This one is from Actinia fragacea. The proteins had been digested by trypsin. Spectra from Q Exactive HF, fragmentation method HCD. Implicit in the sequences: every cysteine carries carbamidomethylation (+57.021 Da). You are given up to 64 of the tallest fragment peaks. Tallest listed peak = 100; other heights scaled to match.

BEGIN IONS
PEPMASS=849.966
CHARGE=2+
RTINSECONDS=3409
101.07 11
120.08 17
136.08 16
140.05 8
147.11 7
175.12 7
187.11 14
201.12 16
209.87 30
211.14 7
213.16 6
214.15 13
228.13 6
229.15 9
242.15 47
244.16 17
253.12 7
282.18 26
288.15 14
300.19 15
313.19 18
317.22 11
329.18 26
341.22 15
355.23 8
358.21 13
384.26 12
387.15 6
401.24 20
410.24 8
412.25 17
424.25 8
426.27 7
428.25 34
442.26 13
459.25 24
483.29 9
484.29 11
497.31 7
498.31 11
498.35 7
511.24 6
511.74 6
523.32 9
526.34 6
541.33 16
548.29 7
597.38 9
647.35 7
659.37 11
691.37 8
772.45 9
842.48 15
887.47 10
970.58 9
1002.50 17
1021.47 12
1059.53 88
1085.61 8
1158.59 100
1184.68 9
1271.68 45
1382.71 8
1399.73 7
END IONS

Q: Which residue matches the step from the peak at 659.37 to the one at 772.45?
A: The peaks are 113.08 apart, matching leucine or isoleucine (L/I) with residue mass 113.08.

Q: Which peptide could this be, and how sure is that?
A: VSIQIVGDDLTVTNPK
Confidence: confident, 99%
Lower-ranked matches: none found

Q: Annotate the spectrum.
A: 101.07 Q immonium | 147.11 y1 | 187.11 b2 | 201.12 int. SI | 213.16 int. IV | 214.15 int. IQ-CO | 242.15 int. IQ | 244.16 y2 | 282.18 b3-H2O | 300.19 b3 | 329.18 int. SIQ | 341.22 int. QIV | 355.23 int. IQI | 358.21 y3 | 387.15 int. VGDD | 410.24 b4-H2O | 428.25 b4 | 442.26 int. SIQI | 459.25 y4 | 523.32 b5-H2O | 541.33 b5 | 659.37 y6 | 691.37 y13-H2O 2+ | 772.45 y7 | 887.47 y8 | 1002.50 y9 | 1059.53 y10 | 1158.59 y11 | 1271.68 y12 | 1382.71 y13-NH3 | 1399.73 y13